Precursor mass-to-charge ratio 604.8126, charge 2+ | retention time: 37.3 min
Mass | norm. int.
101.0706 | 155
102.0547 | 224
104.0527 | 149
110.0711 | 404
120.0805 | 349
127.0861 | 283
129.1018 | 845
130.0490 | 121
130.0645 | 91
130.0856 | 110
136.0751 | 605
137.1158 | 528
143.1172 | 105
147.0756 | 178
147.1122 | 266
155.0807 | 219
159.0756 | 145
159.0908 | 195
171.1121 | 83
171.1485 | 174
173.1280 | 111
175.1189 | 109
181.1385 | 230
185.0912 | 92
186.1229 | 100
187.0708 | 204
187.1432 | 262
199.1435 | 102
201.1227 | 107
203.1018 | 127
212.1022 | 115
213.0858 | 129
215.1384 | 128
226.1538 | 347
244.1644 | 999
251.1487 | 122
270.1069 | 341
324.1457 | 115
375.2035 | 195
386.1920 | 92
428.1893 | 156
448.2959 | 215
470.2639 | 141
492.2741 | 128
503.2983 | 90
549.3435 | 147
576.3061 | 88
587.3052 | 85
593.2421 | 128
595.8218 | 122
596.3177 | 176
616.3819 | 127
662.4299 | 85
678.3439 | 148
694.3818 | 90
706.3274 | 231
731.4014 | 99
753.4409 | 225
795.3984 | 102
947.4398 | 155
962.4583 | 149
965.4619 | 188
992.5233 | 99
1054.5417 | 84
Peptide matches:
  GPDWHLKMPK - 0.99
Mods: none | Chemical formula: C56H85N15O13S | Calculated mass: 1207.6172 Da | Explained intensity: 45% | Backbone bonds with an ion: 9 of 9 | Protein: Neuroblast differentiation-associated protein AHNAK (AHNAK, Q09666) | Order not shown by the fragments: none
Identified fragments:
104.05 immonium M
110.07 immonium H
127.09 a2
129.10 y1-H2O
130.09 y1-NH3
147.11 y1
155.08 b2
159.09 immonium W
226.15 y2-H2O
244.16 y2
270.11 b3
375.20 y3
470.26 y7^2+
503.30 y4
576.31 y9^2+
593.24 b5
616.38 y5
706.33 b6
753.44 y6
965.46 b8
1054.54 y8

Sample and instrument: Origin (species): Homo sapiens. The sample: material: cell lysate; method: SILAC, Q Exactive; silac pair: MCF-10A vs MCF-7. Note that fragmentation was by HCD.